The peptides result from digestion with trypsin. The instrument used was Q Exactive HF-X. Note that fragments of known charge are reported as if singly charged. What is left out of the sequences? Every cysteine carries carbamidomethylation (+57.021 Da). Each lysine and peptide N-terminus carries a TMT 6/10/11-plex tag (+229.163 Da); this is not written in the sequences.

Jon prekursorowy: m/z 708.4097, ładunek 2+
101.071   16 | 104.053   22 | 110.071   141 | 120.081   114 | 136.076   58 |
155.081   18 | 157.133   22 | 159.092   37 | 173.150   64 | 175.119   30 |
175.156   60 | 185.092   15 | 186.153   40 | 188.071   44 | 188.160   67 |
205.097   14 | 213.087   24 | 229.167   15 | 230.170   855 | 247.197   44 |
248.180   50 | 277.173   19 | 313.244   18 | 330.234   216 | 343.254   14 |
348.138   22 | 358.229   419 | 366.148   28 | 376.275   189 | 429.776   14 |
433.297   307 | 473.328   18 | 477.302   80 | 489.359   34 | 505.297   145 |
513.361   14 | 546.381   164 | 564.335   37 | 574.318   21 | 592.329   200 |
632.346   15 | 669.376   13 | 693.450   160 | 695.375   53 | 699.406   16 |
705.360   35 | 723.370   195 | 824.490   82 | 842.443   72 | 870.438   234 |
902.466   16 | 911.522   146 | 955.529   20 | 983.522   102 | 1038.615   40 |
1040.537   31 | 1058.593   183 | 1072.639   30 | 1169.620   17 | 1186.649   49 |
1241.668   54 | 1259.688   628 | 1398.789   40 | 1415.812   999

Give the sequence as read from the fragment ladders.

The precursor ion (m/z 708.4097, charge 2+) has a neutral mass of 1414.805 Da.

y series, C-terminal residue first, counted from water plus a proton (19.018):
y1 376.275: +357.257 = K(+229.16)
y2 433.297: +57.022 = G
y3 546.381: +113.084 = L/I
y4 693.450: +147.069 = F
y5 824.490: +131.040 = M
y6 911.522: +87.032 = S
y7 1058.593: +147.071 = F
Subtracting the last y ion from MH+: 357.22 = Q with the terminal +229.16

b ladder as read from the N-terminus, with a proton (1.007) as the base:
b1 358.229: +357.222 = Q with the terminal +229.16
b2 505.297: +147.068 = F
b3 592.329: +87.032 = S
b4 723.370: +131.041 = M
b5 870.438: +147.068 = F
b6 983.522: +113.084 = L/I
b7 1040.537: +57.015 = G
Delta (MH+ - H2O - last b): 357.26 = K(+229.16)

The matching peptide is QFSMFLGK; 1414.805 Da is its calculated mass. These steps cannot tell L from I.

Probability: 99%
Annotated peaks:
1415.812	prec
230.170	intact tag
358.229	b1
433.297	y2
870.438	b5
330.234	a1
592.329	b3
723.370	b4
376.275	y1
1058.593	y7
546.381	y3
693.450	y4
911.522	y6
505.297	b2
120.081	F immonium
983.522	b6
824.490	y5
477.302	a2
842.443	a5
695.375	a4
564.335	a3
705.360	b4-H2O
1040.537	b7
366.148	int FSM
348.138	int FSM-H2O
104.053	M immonium
574.318	b3-H2O
955.529	a6
699.406	prec-H2O^2
101.071	Q immonium